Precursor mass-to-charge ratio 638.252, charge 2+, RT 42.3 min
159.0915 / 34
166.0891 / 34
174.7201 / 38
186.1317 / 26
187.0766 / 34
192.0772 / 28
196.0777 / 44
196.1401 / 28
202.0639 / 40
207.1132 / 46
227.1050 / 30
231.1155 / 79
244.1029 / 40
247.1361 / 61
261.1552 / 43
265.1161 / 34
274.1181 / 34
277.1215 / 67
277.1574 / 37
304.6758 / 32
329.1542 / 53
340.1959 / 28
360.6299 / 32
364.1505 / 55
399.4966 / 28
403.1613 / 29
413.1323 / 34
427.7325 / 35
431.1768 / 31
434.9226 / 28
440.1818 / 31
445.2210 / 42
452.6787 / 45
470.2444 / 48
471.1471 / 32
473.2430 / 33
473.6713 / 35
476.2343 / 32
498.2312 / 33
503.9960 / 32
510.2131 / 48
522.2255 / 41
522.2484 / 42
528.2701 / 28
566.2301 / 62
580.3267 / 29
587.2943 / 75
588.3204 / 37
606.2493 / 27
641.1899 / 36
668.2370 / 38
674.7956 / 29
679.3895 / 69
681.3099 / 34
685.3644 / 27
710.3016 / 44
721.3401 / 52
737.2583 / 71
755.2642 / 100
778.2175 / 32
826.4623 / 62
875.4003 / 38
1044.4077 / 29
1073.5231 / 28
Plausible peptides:
  WNDHDSPEEF 0.45
Explained peaks: 755.2642 = b6, 737.2583 = b6-H2O, 277.1215 = y2-H2O, 668.2370 = b5, 159.0915 = W immonium, 166.0891 = y1

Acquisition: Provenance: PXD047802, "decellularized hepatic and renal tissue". Biological source: Mus musculus. Enzyme: trypsin. The spectra were recorded on impact II.